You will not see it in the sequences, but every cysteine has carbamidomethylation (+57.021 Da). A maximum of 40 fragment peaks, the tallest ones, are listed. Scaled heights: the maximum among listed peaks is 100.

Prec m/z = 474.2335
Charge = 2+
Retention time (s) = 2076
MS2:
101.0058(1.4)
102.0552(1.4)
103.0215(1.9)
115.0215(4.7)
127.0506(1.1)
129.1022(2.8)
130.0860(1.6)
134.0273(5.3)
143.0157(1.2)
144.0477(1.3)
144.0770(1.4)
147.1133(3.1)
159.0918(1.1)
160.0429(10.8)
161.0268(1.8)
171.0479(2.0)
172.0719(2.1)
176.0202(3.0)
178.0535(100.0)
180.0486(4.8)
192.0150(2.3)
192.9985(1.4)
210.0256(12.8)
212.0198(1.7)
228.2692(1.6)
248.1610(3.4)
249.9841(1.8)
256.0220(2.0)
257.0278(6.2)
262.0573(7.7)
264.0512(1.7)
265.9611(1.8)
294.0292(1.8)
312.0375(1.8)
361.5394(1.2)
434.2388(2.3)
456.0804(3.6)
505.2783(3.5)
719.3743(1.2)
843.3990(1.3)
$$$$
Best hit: NGGDVAWTK - 0.90
Formula: C41H62N12O14; Precursor error: +1.7 ppm; Cleavages seen: 6 of 8; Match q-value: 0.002; Neutral mass: 946.452 Da; Peptide ends: one end was not made by the enzyme; Residues whose order the peaks leave open: N1-G2, D4-V5
Identified fragments: {"129.1022": "y1-H2O", "130.0860": "y1-NH3", "144.0770": "a2", "147.1133": "y1", "159.0918": "imm. W", "172.0719": "b2", "248.1610": "y2", "434.2388": "y3", "505.2783": "y4", "719.3743": "y6"}

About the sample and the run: The sample analysed here came from Temnothorax nylanderi. Haemolymph in ammonium bicarbonate, reduced (DTT), alkylated (iodoacetamide), LysC/trypsin digested, C18 StageTip; nanoLC 50 cm C18, 90 min gradient, Orbitrap Exploris 480 Top20 DDA with HCD. Enzymatic digestion was performed using trypsin. Note that fragmentation was by HCD.